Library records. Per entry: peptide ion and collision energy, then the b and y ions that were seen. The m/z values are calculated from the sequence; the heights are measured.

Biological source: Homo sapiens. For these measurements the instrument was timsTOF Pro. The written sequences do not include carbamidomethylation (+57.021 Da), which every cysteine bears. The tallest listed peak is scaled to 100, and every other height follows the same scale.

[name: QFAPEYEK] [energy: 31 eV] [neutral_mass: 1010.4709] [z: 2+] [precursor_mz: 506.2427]
mz | Abundance | Ion
883.420 | 3 | y7
865.373 | 5 | b7
736.351 | 18 | y6
736.330 | 11 | b6
665.314 | 100 | y5
573.267 | 5 | b5
568.261 | 20 | y4
439.219 | 35 | y3
347.171 | 7 | b3
276.155 | 27 | y2
276.134 | 6 | b2

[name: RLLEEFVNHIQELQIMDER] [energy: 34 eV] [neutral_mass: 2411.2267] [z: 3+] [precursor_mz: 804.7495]
mz | Abundance | Ion
1033.498 | 92 | y8
1001.541 | 62 | b8
904.456 | 90 | y7
887.499 | 60 | b7
875.468 | 79 | b14 2+
788.430 | 57 | b6
754.896 | 87 | b12 2+
637.824 | 28 | y10 2+
581.282 | 8 | y9 2+
569.804 | 100 | b9 2+
304.162 | 61 | y2

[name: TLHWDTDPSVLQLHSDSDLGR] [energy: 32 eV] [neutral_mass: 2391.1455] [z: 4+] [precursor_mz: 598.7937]
mz | Abundance | Ion
1152.532 | 31 | b10
1127.544 | 38 | y10
1053.464 | 45 | b9
999.485 | 54 | y9
886.401 | 54 | y8
870.432 | 60 | y16 2+
869.379 | 43 | b7
749.342 | 45 | y7
713.868 | 54 | y13 2+
670.352 | 43 | y12 2+
662.310 | 33 | y6
653.304 | 34 | b5
620.818 | 70 | y11 2+
564.276 | 46 | y10 2+
547.283 | 60 | y5
538.277 | 47 | b4
500.246 | 68 | y9 2+
443.704 | 83 | y8 2+
435.193 | 100 | b7 2+
352.198 | 41 | b3
345.224 | 43 | y3

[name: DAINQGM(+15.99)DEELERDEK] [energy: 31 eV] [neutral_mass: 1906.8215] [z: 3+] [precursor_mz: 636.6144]
mz | Abundance | Ion
1162.522 | 85 | y9
918.453 | 79 | y7
861.386 | 10 | y14 2+
804.844 | 89 | y13 2+
789.410 | 35 | y6
747.822 | 65 | y12 2+
683.793 | 98 | y11 2+
547.283 | 50 | y4
542.257 | 100 | b5
276.155 | 88 | y2